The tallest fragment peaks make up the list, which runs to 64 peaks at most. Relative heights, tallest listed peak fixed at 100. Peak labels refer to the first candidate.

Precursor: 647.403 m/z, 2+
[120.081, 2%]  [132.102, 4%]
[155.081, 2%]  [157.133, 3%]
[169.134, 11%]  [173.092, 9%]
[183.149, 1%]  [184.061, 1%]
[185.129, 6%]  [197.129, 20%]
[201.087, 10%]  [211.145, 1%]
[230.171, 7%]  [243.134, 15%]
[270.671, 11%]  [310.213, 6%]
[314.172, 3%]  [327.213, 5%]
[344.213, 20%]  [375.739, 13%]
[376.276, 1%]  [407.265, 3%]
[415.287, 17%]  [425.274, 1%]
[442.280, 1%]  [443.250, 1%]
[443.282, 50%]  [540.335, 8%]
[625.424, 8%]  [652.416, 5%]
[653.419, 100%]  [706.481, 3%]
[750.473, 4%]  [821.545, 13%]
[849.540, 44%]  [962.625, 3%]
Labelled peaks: 132.102 = y1, 344.213 = b1, 443.282 = b2, 540.335 = b3, 653.419 = b4, 750.473 = b5, 849.540 = b6, 962.625 = b7, 243.134 = y2-H2O, 314.172 = y3-H2O, 425.274 = b2-H2O, 415.287 = a2, 625.424 = a4, 821.545 = a6, 157.133 = IA-CO internal, 169.134 = VP-CO internal, 173.092 = AE-CO internal, 183.149 = PL-CO internal, 185.129 = IA internal, 197.129 = VP internal, 201.087 = AE internal, 211.145 = PL internal, 310.213 = VPL internal, 407.265 = VPLP internal, 230.171 = tag ion
Candidate sequences:
1) [+229.1629]-NVPLPVIAEL (0.99)
Elemental formula: C58[13C]4H105N12[15N]O16
Theoretical neutral mass: 1292.7907 Da
Cleavages seen: 8 of 9
Termini: one end was not made by the enzyme
Order not fixed by the main ion series: A8-E9

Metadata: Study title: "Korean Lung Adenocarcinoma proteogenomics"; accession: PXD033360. The sample under study is from Homo sapiens. Recorded for this sample: material: lung tissue; clinical group: never-smoker lung adenocarcinoma without EGFR or ALK alteration; extract: tryptic peptides, high-pH reversed-phase fraction, global proteome; fraction: 5. The digest was prepared with trypsin. These are HCD spectra acquired on Q Exactive.